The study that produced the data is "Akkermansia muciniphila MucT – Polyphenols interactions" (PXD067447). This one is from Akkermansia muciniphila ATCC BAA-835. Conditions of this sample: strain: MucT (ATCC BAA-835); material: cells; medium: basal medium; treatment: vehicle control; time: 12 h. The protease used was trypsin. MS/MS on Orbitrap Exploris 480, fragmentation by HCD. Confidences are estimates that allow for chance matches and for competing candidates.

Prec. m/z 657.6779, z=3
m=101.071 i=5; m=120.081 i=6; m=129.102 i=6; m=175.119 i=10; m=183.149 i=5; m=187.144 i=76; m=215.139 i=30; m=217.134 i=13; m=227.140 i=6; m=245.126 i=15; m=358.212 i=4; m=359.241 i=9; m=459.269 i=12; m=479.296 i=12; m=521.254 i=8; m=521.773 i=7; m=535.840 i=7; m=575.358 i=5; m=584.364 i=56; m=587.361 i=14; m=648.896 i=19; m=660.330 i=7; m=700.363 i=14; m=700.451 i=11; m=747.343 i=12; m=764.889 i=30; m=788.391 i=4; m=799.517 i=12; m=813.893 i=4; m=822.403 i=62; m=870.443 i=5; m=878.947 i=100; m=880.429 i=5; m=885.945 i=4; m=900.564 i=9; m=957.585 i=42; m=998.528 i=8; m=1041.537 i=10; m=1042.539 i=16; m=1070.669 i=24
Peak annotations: y1 +R at 175.119, y3 +AI at 359.241, y6 +GED at 660.330, y7 +Q at 788.391, y9 +PL at 998.528, y13²⁺ at 700.363, y14²⁺ +E at 764.889, y15²⁺ +D at 822.403, y16²⁺ +I at 878.947, b2 +TI at 215.139, y15-NH3²⁺ at 813.893, a2 at 187.144, Q immonium at 101.071
Putative IDs:
  TIIDESGRTPLQGEDAIR (99%)
Mods: none
Elemental formula: C82H139N25O31
Precursor mass error: +2.5 ppm
Intensity explained: 51%
Bond coverage: 9 of 17
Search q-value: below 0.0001
Protein match: 4-alpha-glucanotransferase (Amuc_1621, B2ULZ7)
Residues: 573-590
Protein's organism: Akkermansia muciniphila
Probably mixed in: FPIGTVIKGQVR (2+, m/z 657.90): b2 at 245.126, b3 at 358.212, y4 at 459.269, y5 at 587.361, y6 at 700.451, y7 at 799.517, y8 at 900.564, y9 at 957.585, y10 at 1070.669